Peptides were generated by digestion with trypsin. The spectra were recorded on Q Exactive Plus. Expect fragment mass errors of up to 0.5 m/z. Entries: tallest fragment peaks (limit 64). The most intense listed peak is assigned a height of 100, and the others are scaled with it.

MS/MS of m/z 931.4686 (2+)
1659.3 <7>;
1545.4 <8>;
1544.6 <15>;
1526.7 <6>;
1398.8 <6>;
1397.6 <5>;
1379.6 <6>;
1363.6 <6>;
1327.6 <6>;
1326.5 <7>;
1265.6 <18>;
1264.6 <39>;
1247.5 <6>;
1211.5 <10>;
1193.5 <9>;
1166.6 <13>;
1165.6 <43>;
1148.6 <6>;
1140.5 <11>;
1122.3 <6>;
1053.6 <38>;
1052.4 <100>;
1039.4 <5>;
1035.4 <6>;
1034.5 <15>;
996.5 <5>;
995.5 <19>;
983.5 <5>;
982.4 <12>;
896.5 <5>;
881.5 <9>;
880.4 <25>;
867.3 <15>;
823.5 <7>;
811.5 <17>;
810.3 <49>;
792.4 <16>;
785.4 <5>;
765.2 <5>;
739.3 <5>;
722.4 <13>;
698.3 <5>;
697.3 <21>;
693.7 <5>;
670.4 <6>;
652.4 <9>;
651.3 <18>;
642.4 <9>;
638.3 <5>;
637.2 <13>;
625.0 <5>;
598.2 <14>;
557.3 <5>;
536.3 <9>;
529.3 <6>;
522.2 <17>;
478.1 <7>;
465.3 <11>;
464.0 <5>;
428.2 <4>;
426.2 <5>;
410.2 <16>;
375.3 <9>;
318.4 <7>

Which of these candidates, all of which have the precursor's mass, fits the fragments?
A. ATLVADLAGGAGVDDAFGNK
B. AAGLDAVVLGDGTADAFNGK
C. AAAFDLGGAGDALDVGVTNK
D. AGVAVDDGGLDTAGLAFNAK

AAGLDAVVLGDGTADAFNGK (B). Matched ions (b and y): 9 for A, 24 for B, 2 for C and 1 for D.

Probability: 99%
Matched peaks: 410.2 [b5-18], 428.2 [b5], 465.3 [y4], 536.3 [y5], 598.2 [b7], 651.3 [y6], 652.4 [y6+i], 697.3 [b8], 698.3 [b8+i], 722.4 [y7], 792.4 [b9-18], 810.3 [b9], 811.5 [b9+i], 823.5 [y8], 867.3 [b10], 880.4 [y9], 881.5 [y9+i], 982.4 [b11], 983.5 [b11+i], 995.5 [y10], 996.5 [y10+i], 1034.5 [y11-18], 1039.4 [b12], 1052.4 [y11], 1053.6 [y11+i], 1122.3 [b13-18], 1140.5 [b13], 1148.6 [y12-17], 1165.6 [y12], 1166.6 [y12+i], 1193.5 [b14-18], 1211.5 [b14], 1247.5 [y13-17], 1264.6 [y13], 1265.6 [y13+i], 1326.5 [b15], 1327.6 [b15+i], 1363.6 [y14], 1379.6 [b16-18], 1397.6 [b16], 1526.7 [b17-18], 1544.6 [b17]